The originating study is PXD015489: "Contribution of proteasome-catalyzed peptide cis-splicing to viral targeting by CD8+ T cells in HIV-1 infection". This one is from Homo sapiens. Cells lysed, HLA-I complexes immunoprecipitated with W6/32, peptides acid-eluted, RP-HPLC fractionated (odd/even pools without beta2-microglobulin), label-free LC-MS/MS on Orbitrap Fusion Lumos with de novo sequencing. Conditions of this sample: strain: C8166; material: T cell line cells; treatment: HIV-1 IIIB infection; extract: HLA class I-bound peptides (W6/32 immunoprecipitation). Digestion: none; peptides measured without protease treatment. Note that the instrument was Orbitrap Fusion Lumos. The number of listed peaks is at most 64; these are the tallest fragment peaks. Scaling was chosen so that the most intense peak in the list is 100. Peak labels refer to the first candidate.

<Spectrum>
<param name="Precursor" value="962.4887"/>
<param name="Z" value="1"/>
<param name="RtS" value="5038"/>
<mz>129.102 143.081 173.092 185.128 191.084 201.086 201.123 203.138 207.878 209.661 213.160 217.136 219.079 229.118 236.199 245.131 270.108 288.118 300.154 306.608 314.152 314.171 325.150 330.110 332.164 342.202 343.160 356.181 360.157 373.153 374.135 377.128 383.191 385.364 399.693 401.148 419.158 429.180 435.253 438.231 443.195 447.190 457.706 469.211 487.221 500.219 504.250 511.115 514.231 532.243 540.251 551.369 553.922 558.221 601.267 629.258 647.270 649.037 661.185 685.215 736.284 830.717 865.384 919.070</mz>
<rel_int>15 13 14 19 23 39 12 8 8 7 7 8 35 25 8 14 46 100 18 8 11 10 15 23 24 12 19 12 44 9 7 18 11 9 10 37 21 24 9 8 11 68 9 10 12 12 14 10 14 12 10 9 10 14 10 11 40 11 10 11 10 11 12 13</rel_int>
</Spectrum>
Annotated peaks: 203.138 -> y2 +AL, 201.086 -> b2 +AE, 288.118 -> b3 +S, 419.158 -> b4 +M, 532.243 -> b5 +L, 647.270 -> b6 +D, 185.128 -> y2-H2O, 401.148 -> b4-H2O, 514.231 -> b5-H2O, 629.258 -> b6-H2O, 173.092 -> a2, 504.250 -> a5, 300.154 -> int. DIA, 314.152 -> int. SML-H2O, 332.164 -> int. SML, 342.202 -> int. LDI, 360.157 -> int. MLD, 447.190 -> int. SMLD
Candidates: {"AESMLDIAL": "confident, 99%"}
Calculated mass: 961.4790 Da
Mass error: +2.5 ppm
Matched intensity: 45%
Bonds covered: 6 of 8
Protein's organism: Homo sapiens
Order taken from the database: A1-E2, A8-L9